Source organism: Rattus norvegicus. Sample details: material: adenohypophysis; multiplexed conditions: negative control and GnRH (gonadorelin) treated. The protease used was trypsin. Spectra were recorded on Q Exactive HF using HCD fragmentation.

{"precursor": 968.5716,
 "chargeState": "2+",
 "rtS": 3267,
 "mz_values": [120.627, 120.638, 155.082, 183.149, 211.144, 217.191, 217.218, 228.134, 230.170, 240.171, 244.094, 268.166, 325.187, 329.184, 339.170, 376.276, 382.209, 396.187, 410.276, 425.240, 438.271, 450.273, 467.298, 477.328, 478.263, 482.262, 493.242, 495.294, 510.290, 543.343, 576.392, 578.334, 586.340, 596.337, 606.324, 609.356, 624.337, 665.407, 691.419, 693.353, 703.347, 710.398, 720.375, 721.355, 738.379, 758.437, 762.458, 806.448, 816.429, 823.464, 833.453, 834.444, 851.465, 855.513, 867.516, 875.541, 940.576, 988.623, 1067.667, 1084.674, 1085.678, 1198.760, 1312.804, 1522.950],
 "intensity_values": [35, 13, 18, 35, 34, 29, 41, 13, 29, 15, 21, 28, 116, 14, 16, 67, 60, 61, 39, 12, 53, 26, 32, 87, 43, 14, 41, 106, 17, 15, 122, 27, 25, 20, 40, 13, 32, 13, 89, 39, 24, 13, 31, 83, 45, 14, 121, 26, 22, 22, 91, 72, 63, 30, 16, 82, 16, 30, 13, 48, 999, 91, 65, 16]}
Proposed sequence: EGGLGPLNIPLLADVTK[TMT6plex]
Estimated probability: 99%
Calculated monoisotopic mass: 1935.1244 Da | Error: +2.2 ppm | Stretches of unproven order: E1-G3, L4-G5, P6-L7
Ions assigned: int. GP = 155.082, int. PL-CO = 183.149, int. PL = 211.144, int. LN = 228.134, cleaved tag = 230.170, b3 = 244.094, int. LGP = 268.166, int. PLN = 325.187, b4-H2O = 339.170, y1 = 376.276, int. GPLN = 382.209, b5-H2O = 396.187, int. PLNI = 438.271, y2 = 477.328, b6-H2O = 493.242, int. PLLAD = 510.290, y8^2 = 543.343, y3 = 576.392, a7 = 596.337, b7-H2O = 606.324, b7 = 624.337, y4 = 691.419, b8-H2O = 720.375, b8-NH3 = 721.355, b8 = 738.379, y5 = 762.458, a9 = 823.464, b9-H2O = 833.453, b9-NH3 = 834.444, b9 = 851.465, y6 = 875.541, y7 = 988.623, y8-H2O = 1067.667, y8 = 1085.678, y9 = 1198.760, y10 = 1312.804, y12 = 1522.950